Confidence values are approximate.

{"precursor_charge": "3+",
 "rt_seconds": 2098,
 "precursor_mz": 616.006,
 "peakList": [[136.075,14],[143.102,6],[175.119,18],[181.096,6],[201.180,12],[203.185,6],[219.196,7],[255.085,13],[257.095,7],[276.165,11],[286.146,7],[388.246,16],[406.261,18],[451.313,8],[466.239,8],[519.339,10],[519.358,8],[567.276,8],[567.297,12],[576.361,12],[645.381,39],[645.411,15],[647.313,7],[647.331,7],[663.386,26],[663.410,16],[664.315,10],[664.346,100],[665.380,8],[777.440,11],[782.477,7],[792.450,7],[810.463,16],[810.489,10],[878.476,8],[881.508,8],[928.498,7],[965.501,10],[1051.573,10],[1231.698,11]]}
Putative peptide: (itraq8)-TIGSFASTLPTYQR
Probability correct: 99%
Modified residues: an iTRAQ 8-plex tag on the N-terminus | Formula: C76[13C]7H132N21[15N]O25 | Explained intensity: 64% | Source protein: EFR3 homolog B (EFR3B, A0ABI7WWI8) | Protein's organism: Felis catus | Order not fixed by the main ion series: Y12-Q13
Ions assigned: 175.119 -> y1, 466.239 -> y3, 567.297 -> y4, 664.346 -> y5, 777.440 -> y6, 878.476 -> y7, 965.501 -> y8, 406.261 -> b1, 519.339 -> b2, 576.361 -> b3, 663.386 -> b4, 810.463 -> b5, 881.508 -> b6, 286.146 -> y2-NH3, 647.313 -> y5-NH3, 645.381 -> b4-H2O, 792.450 -> b5-H2O, 1051.573 -> b8-H2O, 782.477 -> a5, 136.075 -> Y immonium

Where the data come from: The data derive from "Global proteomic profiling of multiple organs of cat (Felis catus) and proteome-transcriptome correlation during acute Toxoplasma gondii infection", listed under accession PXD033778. Sampled organism(s): Felis catus. Sample details: time: 7 days post-infection. Digestion was done with trypsin. MS/MS acquired on TripleTOF 5600.